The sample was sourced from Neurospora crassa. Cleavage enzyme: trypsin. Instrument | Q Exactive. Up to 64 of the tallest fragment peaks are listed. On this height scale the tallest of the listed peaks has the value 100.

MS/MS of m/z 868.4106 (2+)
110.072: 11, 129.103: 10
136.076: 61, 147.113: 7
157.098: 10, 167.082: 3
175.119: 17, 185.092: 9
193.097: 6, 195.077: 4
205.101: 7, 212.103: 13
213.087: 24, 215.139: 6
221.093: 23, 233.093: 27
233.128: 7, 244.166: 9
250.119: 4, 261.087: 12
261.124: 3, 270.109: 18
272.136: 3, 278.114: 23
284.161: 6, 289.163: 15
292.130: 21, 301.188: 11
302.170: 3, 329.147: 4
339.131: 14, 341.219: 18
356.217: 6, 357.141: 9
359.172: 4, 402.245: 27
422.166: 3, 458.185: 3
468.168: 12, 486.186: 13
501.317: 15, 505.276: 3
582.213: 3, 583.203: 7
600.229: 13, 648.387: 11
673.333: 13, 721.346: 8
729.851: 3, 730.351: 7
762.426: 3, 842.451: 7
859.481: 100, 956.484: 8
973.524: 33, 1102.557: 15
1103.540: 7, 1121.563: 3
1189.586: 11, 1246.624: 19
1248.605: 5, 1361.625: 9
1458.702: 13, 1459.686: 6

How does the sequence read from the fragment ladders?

From precursor m/z 868.4106 and charge 2+, the neutral mass comes to 1734.807 Da.

Reading the y ions from the C-terminus, with water plus a proton (19.018) as the start:
y1 175.119: +156.101 = R
y2 289.163: +114.044 = N
y3 402.245: +113.082 = L/I
y4 501.317: +99.072 = V
y5 648.387: +147.070 = F
y6 762.426: +114.039 = N
y7 859.481: +97.055 = P
y8 973.524: +114.043 = N
y9 1102.557: +129.033 = E
y10 1189.586: +87.029 = S
y11 1246.624: +57.038 = G
y13 1458.702: +212.078 = a gap that could be D + P
From the final y ion to the full peptide (MH+): 277.11 = a gap that could be N + Y

Combined: (277.11 Da)(212.078 Da)GSENPNFVLNR. These steps give only the mass of each gap. I and L are not distinguished.

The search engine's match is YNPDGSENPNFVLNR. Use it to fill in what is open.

277.11: YN, 277.106 by calculation
212.078: PD, 212.080 by calculation
Whole peptide: calculated 1734.796 Da, measured 1734.807.

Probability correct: 99%
What each peak is: 136.076 -> imm Y, 175.119 -> y1, 185.092 -> int(PD-CO), 212.103 -> int(NP), 213.087 -> int(PD), 250.119 -> a2, 261.087 -> b2-NH3, 270.109 -> int(PDG), 272.136 -> y2-NH3, 278.114 -> b2, 289.163 -> y2, 357.141 -> int(PDGS), 359.172 -> int(PNF), 402.245 -> y3, 486.186 -> int(PDGSE), 501.317 -> y4, 600.229 -> int(PDGSEN), 648.387 -> y5, 721.346 -> y13-NH3++, 729.851 -> y13++, 762.426 -> y6, 842.451 -> y7-NH3, 859.481 -> y7, 956.484 -> y8-NH3, 973.524 -> y8, 1102.557 -> y9, 1189.586 -> y10, 1246.624 -> y11, 1361.625 -> y12, 1458.702 -> y13